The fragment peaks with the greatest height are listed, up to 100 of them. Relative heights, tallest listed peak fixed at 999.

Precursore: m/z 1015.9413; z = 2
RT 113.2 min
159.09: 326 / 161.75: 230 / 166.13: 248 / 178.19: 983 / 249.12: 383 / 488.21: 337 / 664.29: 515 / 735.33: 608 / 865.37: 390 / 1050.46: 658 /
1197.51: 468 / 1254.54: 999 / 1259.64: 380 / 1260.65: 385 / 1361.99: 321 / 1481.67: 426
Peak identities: 159.09 (immonium W), 249.12 (a2), 664.29 (y5), 735.33 (y6), 1050.46 (y8), 1197.51 (y9), 1254.54 (y10), 1481.67 (y12)
Top hit: EFSGENLGFWEAC(+57.02)EDLK
Reliability: fairly high, 90%
Modifications: carbamidomethylation on C13
Monoisotopic mass: 2029.8728 Da
Precursor mass error: -2.3 ppm
Intensity explained: 57%
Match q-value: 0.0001
From protein: Regulator of G-protein signaling 9 (RGS9, O75916)
Species: Homo sapiens
Measured neutral mass: 2029.868 Da

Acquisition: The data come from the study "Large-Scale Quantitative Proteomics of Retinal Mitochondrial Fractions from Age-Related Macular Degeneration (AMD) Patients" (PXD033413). Sample: Homo sapiens. Sample conditions: material: retinal pigment epithelium, organelle-enriched fraction; clinical group: early AMD (Minnesota Grading System stage 2). Peptides were produced with trypsin as the protease. The instrument was Orbitrap Fusion Lumos.